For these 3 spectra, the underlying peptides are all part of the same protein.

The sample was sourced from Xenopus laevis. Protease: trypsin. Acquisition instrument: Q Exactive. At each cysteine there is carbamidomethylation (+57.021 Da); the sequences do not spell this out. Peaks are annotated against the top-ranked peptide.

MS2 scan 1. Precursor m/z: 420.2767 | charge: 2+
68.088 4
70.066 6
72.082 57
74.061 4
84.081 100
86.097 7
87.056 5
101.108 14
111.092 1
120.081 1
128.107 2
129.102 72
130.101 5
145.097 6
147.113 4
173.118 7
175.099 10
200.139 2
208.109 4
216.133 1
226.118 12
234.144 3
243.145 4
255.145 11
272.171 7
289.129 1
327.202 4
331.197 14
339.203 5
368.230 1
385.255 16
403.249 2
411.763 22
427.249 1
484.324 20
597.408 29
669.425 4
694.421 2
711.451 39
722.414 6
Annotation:
272.171: y2 +PR
385.255: y3 +L
484.324: y4 +V
597.408: y5 +L
711.451: y6 +N
243.145: b2 +KN
255.145: y2-NH3
368.230: y3-NH3
694.421: y6-NH3
226.118: b2-NH3
339.203: b3-NH3
101.108: a1
411.763: precursor-NH3^2+
327.202: int NLV
70.066: P immonium
72.082: V immonium
84.081: K-NH3 immonium
86.097: L/I immonium
87.056: N immonium
Rank 1: KNLVLPR
Chance of being right: 99%
Other candidates: n/a

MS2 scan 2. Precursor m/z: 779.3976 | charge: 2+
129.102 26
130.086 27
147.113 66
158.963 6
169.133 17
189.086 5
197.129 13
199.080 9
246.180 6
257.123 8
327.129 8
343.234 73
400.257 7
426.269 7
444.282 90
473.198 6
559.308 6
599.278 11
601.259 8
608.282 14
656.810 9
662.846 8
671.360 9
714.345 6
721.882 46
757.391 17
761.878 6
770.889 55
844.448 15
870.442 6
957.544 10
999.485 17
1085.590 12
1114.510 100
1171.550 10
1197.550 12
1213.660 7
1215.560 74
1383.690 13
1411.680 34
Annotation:
147.113: y1 +K
246.180: y2 +V
343.234: y3 +P
444.282: y4 +T
559.308: y5 +D
844.448: y7 +RE
957.544: y8 +I
1085.590: y9 +Q
1213.660: y10 +Q
671.360: y11^2+ +Q
721.882: y12^2+ +T
473.198: b4
601.259: b5 +Q
714.345: b6 +I
870.442: b7 +R
999.485: b8 +E
1114.510: b9 +D
1215.560: b10 +T
608.282: b10^2+
656.810: b11^2+ +P
1411.680: b12 +V
129.102: y1-H2O
130.086: y1-NH3
426.269: y4-H2O
662.846: y11-NH3^2+
327.129: b3-H2O
1197.550: b10-H2O
599.278: b10-H2O^2+
189.086: a2
1383.690: a12
770.889: precursor-NH3^2+
169.133: int PV-CO
197.129: int PV
257.123: int QQ
Rank 1: DTQQQIREDTPVK
Chance of being right: 99%
Other candidates: n/a

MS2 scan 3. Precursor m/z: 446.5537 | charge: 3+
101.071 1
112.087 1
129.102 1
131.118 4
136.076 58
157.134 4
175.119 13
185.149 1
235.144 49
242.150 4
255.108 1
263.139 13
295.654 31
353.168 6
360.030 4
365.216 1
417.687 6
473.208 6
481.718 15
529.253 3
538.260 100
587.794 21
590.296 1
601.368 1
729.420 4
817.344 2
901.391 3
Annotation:
175.119: y1 +R
590.296: y5
295.654: y5^2+
353.168: y6^2+ +D
417.687: y7^2+ +E
481.718: y8^2+ +Q
538.260: y9^2+ +L
587.794: y10^2+ +V
263.139: b2 +YV
817.344: y7-NH3
473.208: y8-NH3^2+
529.253: y9-H2O^2+
235.144: a2
242.150: int LQ
101.071: Q immonium
112.087: R-NH3 immonium
136.076: Y immonium
Rank 1: YVLQEDSRGDR
Chance of being right: 99%
Other candidates: n/a

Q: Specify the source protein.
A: Vitellogenin-A1 (LOC108714181, A0A1L8GLM1).